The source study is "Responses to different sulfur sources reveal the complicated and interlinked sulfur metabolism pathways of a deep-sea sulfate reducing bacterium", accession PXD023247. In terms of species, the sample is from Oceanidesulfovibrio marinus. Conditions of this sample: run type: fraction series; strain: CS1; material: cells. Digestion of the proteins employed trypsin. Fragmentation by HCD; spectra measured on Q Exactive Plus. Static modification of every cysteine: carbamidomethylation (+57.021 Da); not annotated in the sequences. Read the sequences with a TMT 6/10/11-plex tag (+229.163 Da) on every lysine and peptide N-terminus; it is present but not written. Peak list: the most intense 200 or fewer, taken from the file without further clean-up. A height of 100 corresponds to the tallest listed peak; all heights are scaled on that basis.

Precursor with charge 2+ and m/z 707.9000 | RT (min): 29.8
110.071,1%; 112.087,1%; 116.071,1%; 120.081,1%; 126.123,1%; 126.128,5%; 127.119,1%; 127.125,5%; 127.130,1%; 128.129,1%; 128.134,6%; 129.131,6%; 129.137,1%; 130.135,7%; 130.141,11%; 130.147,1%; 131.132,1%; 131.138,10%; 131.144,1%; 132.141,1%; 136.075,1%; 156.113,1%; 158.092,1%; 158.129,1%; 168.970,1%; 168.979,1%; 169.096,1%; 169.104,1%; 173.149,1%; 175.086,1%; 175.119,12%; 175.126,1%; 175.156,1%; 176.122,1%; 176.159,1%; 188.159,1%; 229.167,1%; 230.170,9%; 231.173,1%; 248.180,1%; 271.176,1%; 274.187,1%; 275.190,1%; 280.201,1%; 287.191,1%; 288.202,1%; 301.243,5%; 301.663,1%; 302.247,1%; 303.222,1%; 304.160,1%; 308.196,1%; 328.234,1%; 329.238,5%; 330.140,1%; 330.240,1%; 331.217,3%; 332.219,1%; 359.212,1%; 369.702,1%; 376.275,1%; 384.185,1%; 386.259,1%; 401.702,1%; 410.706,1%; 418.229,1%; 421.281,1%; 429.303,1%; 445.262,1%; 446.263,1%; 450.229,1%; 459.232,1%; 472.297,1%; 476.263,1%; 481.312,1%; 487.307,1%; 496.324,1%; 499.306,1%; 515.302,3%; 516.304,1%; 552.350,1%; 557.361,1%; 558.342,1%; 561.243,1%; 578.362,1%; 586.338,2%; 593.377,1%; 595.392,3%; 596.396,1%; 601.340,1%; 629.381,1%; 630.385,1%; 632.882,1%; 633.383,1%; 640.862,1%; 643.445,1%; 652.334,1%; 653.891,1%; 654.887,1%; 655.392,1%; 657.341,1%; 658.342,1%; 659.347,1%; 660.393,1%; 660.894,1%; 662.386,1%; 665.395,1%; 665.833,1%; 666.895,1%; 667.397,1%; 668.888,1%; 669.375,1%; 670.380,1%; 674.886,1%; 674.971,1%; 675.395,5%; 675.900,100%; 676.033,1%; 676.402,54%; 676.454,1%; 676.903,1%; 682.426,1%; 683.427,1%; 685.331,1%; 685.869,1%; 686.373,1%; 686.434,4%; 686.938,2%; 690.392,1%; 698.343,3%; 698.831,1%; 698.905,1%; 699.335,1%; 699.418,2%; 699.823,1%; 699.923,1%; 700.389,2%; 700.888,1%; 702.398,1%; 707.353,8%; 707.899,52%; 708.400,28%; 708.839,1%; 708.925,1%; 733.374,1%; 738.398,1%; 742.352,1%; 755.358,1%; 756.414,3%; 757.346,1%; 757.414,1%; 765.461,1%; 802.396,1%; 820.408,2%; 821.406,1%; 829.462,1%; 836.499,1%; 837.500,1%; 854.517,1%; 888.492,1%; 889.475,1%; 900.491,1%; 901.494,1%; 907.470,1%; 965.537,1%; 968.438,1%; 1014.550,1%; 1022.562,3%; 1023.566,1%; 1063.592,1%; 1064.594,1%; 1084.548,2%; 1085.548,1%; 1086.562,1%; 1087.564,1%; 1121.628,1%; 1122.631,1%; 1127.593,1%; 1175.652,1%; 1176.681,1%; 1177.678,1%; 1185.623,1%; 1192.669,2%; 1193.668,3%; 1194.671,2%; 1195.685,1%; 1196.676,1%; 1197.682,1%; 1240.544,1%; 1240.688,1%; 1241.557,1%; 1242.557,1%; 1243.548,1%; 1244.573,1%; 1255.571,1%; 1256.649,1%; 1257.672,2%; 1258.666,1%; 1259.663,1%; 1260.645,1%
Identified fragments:
prec-CH4SO 2+ 675.900
prec-CH4SO 2+ iso1 676.402
prec 2+ 707.899
prec 2+ iso1 708.400
y1 175.119
reporter ion 130.141
reporter ion 131.138
intact tag 230.170
reporter ion 130.135
reporter ion 128.134
reporter ion 129.131
reporter ion 126.128
reporter ion 127.125
b1 329.238
a1 301.243
y5 595.392
y10-CH4SO 1022.562
b3 515.302
b6-CH4SO 756.414
b6 820.408
b4 586.338
y8-CH4SO 836.499
a3 487.307
y2-NH3 271.176
y5-NH3 578.362
y10-CH4SO iso1 1023.566
y10 1086.562
b10-CH4SO 1176.681
b2 386.259
y6 682.426
y7-CH4SO 765.461
y5 iso1 596.396
y1-NH3 158.092
b9-CH4SO 1063.592
b5-CH4SO 669.375
int. PPL 308.196
b5 733.374
reporter ion 129.137
intact tag iso1 231.173
b6-H2O 802.396
y1 iso1 176.122
y9-CH4SO 965.537
Imm-R-NH3 112.087
y10 iso1 1087.564
b9 1127.593
y2 288.202
y6-NH3 665.395
y8 900.491
y8-CH4SO iso1 837.500
reporter ion 128.129
b6 iso1 821.406
reporter ion 127.130
reporter ion 131.144
y6 iso1 683.427
b10 1240.688
reporter ion 131.132
b1 iso1 330.240
reporter ion 130.147
reporter ion 126.123
int. PPLI 421.281
b10-CH4SO iso1 1177.678
b9-CH4SO iso1 1064.594
b3 iso1 516.304
a4 558.342
a1 iso1 302.247
y8 iso1 901.494
b6-CH4SO iso1 757.414
reporter ion iso1 132.141
prec-CH4SO 2+ iso2 676.903
y7 829.462
reporter ion 127.119
b5-CH4SO iso1 670.380
y4-NH3 481.312
Leading candidate: VGEAM[Oxidation]SPPLIR
Certainty: 0.99
Modifications: oxidation on M5; Calculated mass: 1413.7853 Da; Matched intensity: 78%; Backbone bonds with an ion: 8 of 10; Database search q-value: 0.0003